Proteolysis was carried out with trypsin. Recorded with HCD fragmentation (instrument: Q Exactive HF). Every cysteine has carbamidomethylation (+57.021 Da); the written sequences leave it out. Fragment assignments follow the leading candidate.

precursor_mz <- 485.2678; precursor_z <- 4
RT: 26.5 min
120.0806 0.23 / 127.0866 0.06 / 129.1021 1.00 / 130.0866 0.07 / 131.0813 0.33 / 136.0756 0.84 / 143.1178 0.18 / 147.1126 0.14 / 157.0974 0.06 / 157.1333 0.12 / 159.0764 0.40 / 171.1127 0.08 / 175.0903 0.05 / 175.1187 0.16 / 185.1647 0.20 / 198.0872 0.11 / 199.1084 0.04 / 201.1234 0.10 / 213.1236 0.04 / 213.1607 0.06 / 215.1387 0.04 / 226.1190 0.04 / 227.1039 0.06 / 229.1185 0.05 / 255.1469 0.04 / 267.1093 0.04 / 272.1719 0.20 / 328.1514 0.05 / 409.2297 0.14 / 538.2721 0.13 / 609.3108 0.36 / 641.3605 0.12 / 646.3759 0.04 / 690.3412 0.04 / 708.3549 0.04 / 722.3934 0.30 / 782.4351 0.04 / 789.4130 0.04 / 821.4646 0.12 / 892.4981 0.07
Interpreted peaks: 175.1187 [y1 +R]; 272.1719 [y2 +P]; 409.2297 [y3 +H]; 538.2721 [y4 +E]; 609.3108 [y5 +A]; 722.3934 [y6 +L]; 821.4646 [y7 +V]; 892.4981 [y8 +A]; 159.0764 [b2 +TG]; 782.4351 [b8]; 255.1469 [y2-NH3]; 131.0813 [a2]; 129.1021 [int GV-CO]; 143.1178 [int GI-CO]; 157.0974 [int GV]; 171.1127 [int GI]; 185.1647 [int VL-CO]; 199.1084 [int PE-CO]; 213.1607 [int VL]; 227.1039 [int PE]; 267.1093 [int EH]; 328.1514 [int PET]; 136.0756 [immonium Y]
Match: TGVGIKPETYAVLAEHPR (very strong)
Chemical formula: C87H140N24O26
Calculated monoisotopic mass: 1937.0371 Da
Precursor error: +2.6 ppm
Matched intensity: 79%
Backbone bonds with an ion: 10 of 17
Stretches of unproven order: T1-G2, V3-E8, T9-Y10